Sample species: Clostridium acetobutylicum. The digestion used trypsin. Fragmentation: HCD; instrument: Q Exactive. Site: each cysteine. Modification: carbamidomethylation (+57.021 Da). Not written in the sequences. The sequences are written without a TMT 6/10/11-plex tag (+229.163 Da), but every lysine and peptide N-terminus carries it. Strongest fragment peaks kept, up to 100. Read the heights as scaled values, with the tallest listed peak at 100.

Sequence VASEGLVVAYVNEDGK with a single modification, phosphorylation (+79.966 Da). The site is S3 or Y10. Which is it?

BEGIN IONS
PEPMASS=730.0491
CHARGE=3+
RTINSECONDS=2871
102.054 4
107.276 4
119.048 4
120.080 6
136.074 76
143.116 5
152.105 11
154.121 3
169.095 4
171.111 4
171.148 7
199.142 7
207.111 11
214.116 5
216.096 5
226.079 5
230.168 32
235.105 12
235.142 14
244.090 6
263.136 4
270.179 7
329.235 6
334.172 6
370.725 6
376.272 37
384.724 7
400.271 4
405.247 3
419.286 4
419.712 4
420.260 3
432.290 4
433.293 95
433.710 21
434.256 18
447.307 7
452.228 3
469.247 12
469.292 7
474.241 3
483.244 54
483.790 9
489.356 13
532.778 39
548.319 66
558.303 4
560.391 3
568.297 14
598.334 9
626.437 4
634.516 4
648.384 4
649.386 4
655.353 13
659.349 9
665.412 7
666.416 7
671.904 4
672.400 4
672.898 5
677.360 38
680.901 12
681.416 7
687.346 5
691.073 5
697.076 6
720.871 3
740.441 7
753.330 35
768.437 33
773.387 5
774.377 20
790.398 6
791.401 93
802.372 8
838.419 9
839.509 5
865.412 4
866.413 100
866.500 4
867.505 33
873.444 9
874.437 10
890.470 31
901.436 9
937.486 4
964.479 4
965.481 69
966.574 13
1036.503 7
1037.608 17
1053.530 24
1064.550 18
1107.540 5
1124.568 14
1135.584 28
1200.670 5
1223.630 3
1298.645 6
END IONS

The site is S3, and the peptide is written VAS[Phospho]EGLVVAYVNEDGK. What is seen for b5 at 753.330, b6 at 866.413 and b7 at 965.481 fits S3 and does not fit Y10.

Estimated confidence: 99%
Peak annotations:
376.272: y1
433.293: y2
548.319: y3
677.360: y4
791.401: y5
890.470: y6
1053.530: y7
1124.568: y8
1223.630: y9
329.235: b1
400.271: b2
753.330: b5
866.413: b6
965.481: b7
1064.550: b8
1135.584: b9
1298.645: b10
659.349: y4-H2O
773.387: y5-H2O
774.377: y5-NH3
873.444: y6-NH3
1036.503: y7-NH3
1107.540: y8-NH3
469.292: b3-H3PO4
598.334: b4-H3PO4
655.353: b5-H3PO4
768.437: b6-H3PO4
867.505: b7-H3PO4
966.574: b8-H3PO4
1037.608: b9-H3PO4
1200.670: b10-H3PO4
838.419: a6
937.486: a7
143.116: internal GL-CO
171.111: internal GL
171.148: internal VV-CO
199.142: internal VV
207.111: internal AY-CO
214.116: internal VN
216.096: internal NE-CO
226.079: internal NE-H2O
235.105: internal AY
235.142: internal YV-CO
244.090: internal NE
263.136: internal YV
270.179: internal GLV
334.172: internal VAY
102.054: imm. E
136.074: imm. Y
230.168: whole tag